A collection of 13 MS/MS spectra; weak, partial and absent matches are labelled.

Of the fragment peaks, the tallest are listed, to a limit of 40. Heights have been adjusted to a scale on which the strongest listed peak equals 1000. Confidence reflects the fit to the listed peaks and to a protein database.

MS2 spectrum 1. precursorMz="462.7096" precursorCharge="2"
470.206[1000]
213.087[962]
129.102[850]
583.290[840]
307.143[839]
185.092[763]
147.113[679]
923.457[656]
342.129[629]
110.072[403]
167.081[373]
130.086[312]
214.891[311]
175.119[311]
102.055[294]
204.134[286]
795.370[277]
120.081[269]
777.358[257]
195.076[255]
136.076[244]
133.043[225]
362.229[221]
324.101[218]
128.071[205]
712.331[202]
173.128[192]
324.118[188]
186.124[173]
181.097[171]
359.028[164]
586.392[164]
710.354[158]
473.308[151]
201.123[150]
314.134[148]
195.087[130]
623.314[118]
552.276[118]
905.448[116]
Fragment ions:
y1+ +K	147.113
y2+ +C[Carbamidomethyl]	307.143
y3+ +Y	470.206
y4+ +I	583.290
y5+ +E	712.331
b2+ +[Delta:H(2)C(2)]-EG	213.087
b3+ +E	342.129
y1-H2O+	129.102
y1-NH3+	130.086
b2-H2O+	195.076
b3-H2O+	324.118
a1+	128.071
a2+	185.092
a3+	314.134
internal YC[Carbamidomethyl]	324.101
immonium E	102.055
immonium C(cam)	133.043
immonium Y	136.076
ID: [Delta:H(2)C(2)]-EGEIYC[Carbamidomethyl]K (unlikely, 35%)

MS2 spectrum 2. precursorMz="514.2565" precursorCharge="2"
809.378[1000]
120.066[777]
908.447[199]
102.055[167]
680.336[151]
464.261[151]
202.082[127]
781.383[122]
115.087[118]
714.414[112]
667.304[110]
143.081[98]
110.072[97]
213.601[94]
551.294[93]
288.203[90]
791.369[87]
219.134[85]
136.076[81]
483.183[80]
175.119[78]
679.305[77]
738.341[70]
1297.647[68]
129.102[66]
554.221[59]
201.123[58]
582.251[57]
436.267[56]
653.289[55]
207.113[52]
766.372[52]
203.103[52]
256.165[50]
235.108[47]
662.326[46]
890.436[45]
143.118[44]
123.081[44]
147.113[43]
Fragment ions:
y1+ +T	120.066
y2+ +V	219.134
b2+ +AA	143.081
b3+ +L	256.165
b5+ +AH	464.261
b6+ +S	551.294
b7+ +E	680.336
b8+ +E	809.378
b9+ +V	908.447
y1-H2O+	102.055
y2-H2O+	201.123
b7-H2O+	662.326
b8-H2O+	791.369
b9-H2O+	890.436
a2+	115.087
a5+	436.267
a8+	781.383
internal HSEE	483.183
immonium H	110.072
ID: AALAHSEEVT (confident, 99%)
Mods: none; Mass error: +0.3 ppm; From protein: Plectin (PLEC, Q15149); Protein positions: 2744-2753

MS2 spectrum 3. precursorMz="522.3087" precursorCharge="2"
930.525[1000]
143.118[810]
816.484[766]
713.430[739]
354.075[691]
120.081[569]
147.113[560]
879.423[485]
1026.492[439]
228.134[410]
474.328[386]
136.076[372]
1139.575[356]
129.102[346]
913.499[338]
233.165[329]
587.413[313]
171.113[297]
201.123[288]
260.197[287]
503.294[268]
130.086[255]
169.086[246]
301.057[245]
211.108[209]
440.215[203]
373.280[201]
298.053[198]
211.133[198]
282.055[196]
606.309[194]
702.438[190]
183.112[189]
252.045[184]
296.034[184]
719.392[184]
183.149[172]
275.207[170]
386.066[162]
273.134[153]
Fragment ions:
y1+ +K	147.113
y2+ +L	260.197
y3+ +L	373.280
y4+ +T	474.328
y5+ +I	587.413
y6+ +D	702.438
y7+ +N	816.484
y8+ +N	930.525
b2+ +IN	228.134
y1-H2O+	129.102
y1-NH3+	130.086
y8-NH3+	913.499
b2-NH3+	211.108
ID: INNDITLLK (confident, 99%)
Mods: none; Mass error: +0.6 ppm; From protein: Chymotrypsinogen A (P00766); Protein positions: 99-107

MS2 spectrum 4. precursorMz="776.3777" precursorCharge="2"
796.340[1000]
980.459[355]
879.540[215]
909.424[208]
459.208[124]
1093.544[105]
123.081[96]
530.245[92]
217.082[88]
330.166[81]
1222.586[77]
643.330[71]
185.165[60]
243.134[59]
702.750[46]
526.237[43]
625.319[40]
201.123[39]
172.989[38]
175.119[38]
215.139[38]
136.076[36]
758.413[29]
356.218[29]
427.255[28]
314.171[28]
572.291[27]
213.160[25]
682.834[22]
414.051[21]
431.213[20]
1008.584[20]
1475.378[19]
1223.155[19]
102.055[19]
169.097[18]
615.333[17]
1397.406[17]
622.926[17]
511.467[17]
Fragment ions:
y1+ +R	175.119
y7+	796.340
y8+ +L	909.424
y9+ +A	980.459
y10+ +I	1093.544
y11+ +Q[Deamidated]	1222.586
b2+ +TD	217.082
b3+ +I	330.166
b4+ +Q[Deamidated]	459.208
b5+ +I	572.291
b6+ +A	643.330
b6-H2O+	625.319
a4+	431.213
a6+	615.333
internal IQ[Deamidated]-CO	215.139
internal IQ[Deamidated]	243.134
internal Q[Deamidated]IA	314.171
internal IQ[Deamidated]I	356.218
internal IQ[Deamidated]IA	427.255
immonium Y	136.076
ID: TDIQ[Deamidated]IALPSGC[Carbamidomethyl]YGR (confident, 99%)
Mods: deamidation on Q4 and carbamidomethylation on C11; Mass error: +0.6 ppm; From protein: Deoxyuridine 5'-triphosphate nucleotidohydrolase, mitochondrial (DUT, P33316); Protein positions: 156-169

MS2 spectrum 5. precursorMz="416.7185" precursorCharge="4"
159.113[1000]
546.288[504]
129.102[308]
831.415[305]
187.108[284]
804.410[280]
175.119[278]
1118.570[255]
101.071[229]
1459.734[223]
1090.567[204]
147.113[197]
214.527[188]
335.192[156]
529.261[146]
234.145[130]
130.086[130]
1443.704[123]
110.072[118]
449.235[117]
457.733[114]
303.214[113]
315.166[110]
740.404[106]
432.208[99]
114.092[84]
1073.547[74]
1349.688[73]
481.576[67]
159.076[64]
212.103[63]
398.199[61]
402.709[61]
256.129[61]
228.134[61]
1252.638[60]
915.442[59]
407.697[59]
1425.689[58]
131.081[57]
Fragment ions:
y1+ +K	147.113
y2+ +S	234.145
y3+ +T	335.192
y4+ +N	449.235
y5+ +P	546.288
y11+	1252.638
y12+ +P	1349.688
b2+ +SV	187.108
b3+ +Q	315.166
b10+	1118.570
y1-H2O+	129.102
y1-NH3+	130.086
y4-NH3+	432.208
y5-NH3+	529.261
y13-H2O+	1459.734
a2+	159.113
a10+	1090.567
internal NP	212.103
internal VQ	228.134
immonium Q	101.071
immonium H	110.072
ID: SVQPHRPTTNPNTSK (confident, 99%)
Mods: none; Mass error: +0.7 ppm; From protein: Cysteine and glycine-rich protein 2 (CSRP2, Q16527); Protein positions: 94-108

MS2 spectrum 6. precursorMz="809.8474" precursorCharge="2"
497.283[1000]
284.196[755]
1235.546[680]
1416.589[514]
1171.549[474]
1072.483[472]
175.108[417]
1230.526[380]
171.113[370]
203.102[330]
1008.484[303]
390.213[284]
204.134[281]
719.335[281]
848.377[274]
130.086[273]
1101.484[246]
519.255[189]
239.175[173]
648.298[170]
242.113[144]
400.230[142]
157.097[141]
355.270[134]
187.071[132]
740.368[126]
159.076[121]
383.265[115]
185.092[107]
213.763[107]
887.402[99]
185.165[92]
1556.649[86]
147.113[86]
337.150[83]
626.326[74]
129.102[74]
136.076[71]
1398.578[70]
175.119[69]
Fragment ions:
y1+ +K	147.113
y2+ +G	204.134
y3+ +W	390.213
y4+ +E	519.255
y5+ +E	648.298
y6+ +A	719.335
y7+ +E	848.377
y10+ +N[Ammonia-loss]GV	1101.484
y11+ +E	1230.526
y13+ +GE	1416.589
b2+ +TT	203.102
y1-H2O+	129.102
y1-NH3+	130.086
y13-H2O+	1398.578
b2-H2O+	185.092
b3-H2O+	242.113
a2+	175.108
internal GV	157.097
internal TG	159.076
internal GE	187.071
ID: TTGEEN[Ammonia-loss]GVEAEEWGK (likely, 70%)

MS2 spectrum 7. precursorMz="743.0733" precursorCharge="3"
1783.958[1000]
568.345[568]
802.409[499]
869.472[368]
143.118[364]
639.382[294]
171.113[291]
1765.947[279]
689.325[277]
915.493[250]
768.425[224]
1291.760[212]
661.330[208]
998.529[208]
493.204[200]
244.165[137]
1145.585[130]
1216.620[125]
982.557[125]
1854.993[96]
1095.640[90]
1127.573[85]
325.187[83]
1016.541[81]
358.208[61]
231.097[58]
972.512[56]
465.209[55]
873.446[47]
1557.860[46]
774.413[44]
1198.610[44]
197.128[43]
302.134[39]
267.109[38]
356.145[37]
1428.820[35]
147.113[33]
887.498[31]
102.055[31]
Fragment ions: -
ID: unassigned

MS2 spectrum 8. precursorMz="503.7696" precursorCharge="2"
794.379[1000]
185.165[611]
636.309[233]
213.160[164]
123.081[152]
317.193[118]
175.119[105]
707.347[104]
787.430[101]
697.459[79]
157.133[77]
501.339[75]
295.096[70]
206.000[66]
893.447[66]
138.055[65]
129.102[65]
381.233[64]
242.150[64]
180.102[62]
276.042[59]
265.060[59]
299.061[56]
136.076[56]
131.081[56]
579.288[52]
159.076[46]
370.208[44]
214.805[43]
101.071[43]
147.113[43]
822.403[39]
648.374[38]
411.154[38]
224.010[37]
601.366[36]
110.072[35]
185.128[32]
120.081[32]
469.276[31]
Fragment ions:
y1+ +R	175.119
y3+ +AA	317.193
y5+ +FD	579.288
y6+ +G	636.309
y7+ +A	707.347
y8+ +S	794.379
y9+ +V	893.447
b2+ +LV	213.160
a2+	185.165
internal SA-CO	131.081
internal SA	159.076
immonium F	120.081
ID: LVSAGFDAAR (confident, 99%)
Mods: none; Mass error: +0.3 ppm; From protein: Protein deacetylase HDAC6 (HDAC6, Q9UBN7); Protein positions: 736-745

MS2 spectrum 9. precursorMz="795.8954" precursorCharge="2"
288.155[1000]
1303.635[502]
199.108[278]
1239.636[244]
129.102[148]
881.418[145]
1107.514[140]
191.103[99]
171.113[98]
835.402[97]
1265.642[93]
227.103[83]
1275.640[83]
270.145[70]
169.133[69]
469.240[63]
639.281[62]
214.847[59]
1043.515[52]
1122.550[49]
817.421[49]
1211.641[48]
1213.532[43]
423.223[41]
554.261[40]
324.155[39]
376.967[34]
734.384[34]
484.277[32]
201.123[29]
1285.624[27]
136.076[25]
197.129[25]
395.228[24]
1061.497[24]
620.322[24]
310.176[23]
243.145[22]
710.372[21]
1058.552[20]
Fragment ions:
y2+ +TA	191.103
y3+ +P	288.155
y5+ +PV	484.277
y7+ +PQ[Deamidated]	710.372
y11+	1122.550
b3+ +GGK	243.145
b5+ +PE	469.240
b8+ +PPA	734.384
b9+ +M[Oxidation]	881.418
b11+ +PQ[Deamidated]	1107.514
b11++	554.261
b13+ +PV	1303.635
y3-H2O+	270.145
y11-CH4SO+	1058.552
b9-CH4SO+	817.421
b11-CH4SO+	1043.515
b13-CH4SO+	1239.636
b13-H2O+	1285.624
a13+	1275.640
internal PV-CO	169.133
internal PT-CO	171.113
internal PV	197.129
internal PT	199.108
internal PE	227.103
internal PEP	324.155
internal PVPT	395.228
internal PQ[Deamidated]PV	423.223
internal PEPPAM[Oxidation]	639.281
ID: GGKPEPPAM[Oxidation]PQ[Deamidated]PVPTA (probable, 90%)
Mods: oxidation on M9 and deamidation on Q11; Mass error: +0.2 ppm; From protein: Small ribosomal subunit protein uS3 (RPS3, P23396); Protein positions: 228-243

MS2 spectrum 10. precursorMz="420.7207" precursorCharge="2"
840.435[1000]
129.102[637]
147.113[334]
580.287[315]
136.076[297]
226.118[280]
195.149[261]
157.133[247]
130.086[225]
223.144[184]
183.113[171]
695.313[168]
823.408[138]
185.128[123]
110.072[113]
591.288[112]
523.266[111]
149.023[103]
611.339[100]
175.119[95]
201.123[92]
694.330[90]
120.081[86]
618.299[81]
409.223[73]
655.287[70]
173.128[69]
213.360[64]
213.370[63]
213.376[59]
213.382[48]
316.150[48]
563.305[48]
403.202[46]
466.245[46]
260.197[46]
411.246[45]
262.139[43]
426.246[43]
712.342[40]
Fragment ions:
y1+ +K	147.113
y6+	618.299
b2+ +[Delta:H(2)C(2)]-PV	223.144
b3+ +W	409.223
b4+ +G	466.245
b5+ +G	523.266
b6+ +G	580.287
b7+ +N	694.330
y1-H2O+	129.102
y1-NH3+	130.086
a2+	195.149
prec+	840.435
ID: [Delta:H(2)C(2)]-PVWGGGNK (probable, 85%)
Mods: an acetaldehyde adduct on the N-terminus; Mass error: -2.5 ppm; From protein: Cysteine and glycine-rich protein 2 (CSRP2, Q16527); Protein positions: 2-9

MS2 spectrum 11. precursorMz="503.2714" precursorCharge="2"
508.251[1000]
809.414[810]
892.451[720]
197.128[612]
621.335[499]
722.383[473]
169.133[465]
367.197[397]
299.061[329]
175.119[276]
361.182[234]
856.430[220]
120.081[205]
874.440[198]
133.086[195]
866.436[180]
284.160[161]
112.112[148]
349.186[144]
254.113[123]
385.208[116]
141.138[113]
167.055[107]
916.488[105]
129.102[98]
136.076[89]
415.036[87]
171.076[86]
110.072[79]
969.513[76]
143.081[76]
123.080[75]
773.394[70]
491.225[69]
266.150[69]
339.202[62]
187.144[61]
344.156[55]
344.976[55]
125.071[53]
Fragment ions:
y1+ +R	175.119
y3+ +GE	361.182
y4+ +F	508.251
y5+ +I	621.335
y6+ +T	722.383
y7+ +S	809.414
y8+ +G	866.436
b2+ +[Delta:H(2)C(2)]-IG	197.128
b3+ +S	284.160
b4+ +T	385.208
y3-NH3+	344.156
y4-NH3+	491.225
b3-H2O+	266.150
b4-H2O+	367.197
a1+	112.112
a2+	169.133
immonium F	120.081
ID: [Delta:H(2)C(2)]-IGSTIFGER (probable, 85%)
Mods: an acetaldehyde adduct on the N-terminus; Mass error: -0.8 ppm; From protein: Pyridoxal phosphate homeostasis protein (PLPBP, O94903); Protein positions: 242-250

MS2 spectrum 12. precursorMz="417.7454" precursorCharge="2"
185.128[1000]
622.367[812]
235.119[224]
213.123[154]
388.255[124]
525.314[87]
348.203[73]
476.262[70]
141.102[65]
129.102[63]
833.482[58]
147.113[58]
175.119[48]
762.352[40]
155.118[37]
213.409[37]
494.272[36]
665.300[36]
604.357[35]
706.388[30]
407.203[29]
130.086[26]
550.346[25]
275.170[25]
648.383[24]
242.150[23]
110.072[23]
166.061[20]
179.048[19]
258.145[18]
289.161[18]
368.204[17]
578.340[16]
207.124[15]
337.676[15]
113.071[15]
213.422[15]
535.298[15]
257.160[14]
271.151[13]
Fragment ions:
y1+ +K	147.113
y2+ +Q	275.170
y3+ +L	388.255
y4+ +H	525.314
y5+ +P	622.367
b2+ +[Delta:H(2)C(2)]-SV	213.123
y1-H2O+	129.102
y1-NH3+	130.086
y2-H2O+	257.160
y2-NH3+	258.145
a2+	185.128
internal PH-CO	207.124
internal PH	235.119
internal LQ	242.150
internal PHL	348.203
internal PHLQ	476.262
immonium H	110.072
ID: [Delta:H(2)C(2)]-SVPHLQK (likely, 80%)

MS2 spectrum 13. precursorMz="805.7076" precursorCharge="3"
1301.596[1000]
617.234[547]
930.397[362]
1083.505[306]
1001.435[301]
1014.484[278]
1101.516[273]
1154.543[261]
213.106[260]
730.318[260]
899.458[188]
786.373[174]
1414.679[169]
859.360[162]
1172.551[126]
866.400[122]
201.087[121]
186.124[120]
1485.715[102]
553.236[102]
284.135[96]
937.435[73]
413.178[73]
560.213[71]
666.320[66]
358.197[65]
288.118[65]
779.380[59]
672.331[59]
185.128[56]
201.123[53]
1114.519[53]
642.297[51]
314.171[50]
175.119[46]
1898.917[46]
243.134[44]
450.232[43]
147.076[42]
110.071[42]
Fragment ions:
y1+ +Q	147.076
y2+ +H	284.135
y3+ +E	413.178
y4+ +M[Oxidation]	560.213
y5+ +G	617.234
y6+ +L	730.318
y7+ +E	859.360
y8+ +A	930.397
y9+ +A	1001.435
y10+ +L	1114.519
b6+	672.331
b8+ +GG	786.373
b9+ +L	899.458
b9++	450.232
b10+ +D	1014.484
b11+ +S	1101.516
b12+ +A	1172.551
b13+ +E	1301.596
b14+ +L	1414.679
b15+ +A	1485.715
y5-CH4SO+	553.236
y6-CH4SO+	666.320
y8-CH4SO+	866.400
y9-CH4SO+	937.435
b11-H2O+	1083.505
b12-H2O+	1154.543
b13-H2O++	642.297
internal LA	185.128
internal EA	201.087
internal LE	243.134
internal EAS	288.118
internal LEA	314.171
immonium H	110.071
ID: RLEASDGGLDSAELAAELGM[Oxidation]EHQ (confident, 99%)
Mods: oxidation on M20; Mass error: -0.4 ppm; From protein: Phenylalanine--tRNA ligase alpha subunit (FARSA, Q9Y285); Protein positions: 13-35

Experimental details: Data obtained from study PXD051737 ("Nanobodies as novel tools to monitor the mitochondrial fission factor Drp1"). This sample is of Homo sapiens origin. Digestion of the proteins employed trypsin. The instrument used was Q Exactive HF. The software merged each recognised isotope cluster into one peak at charge 1.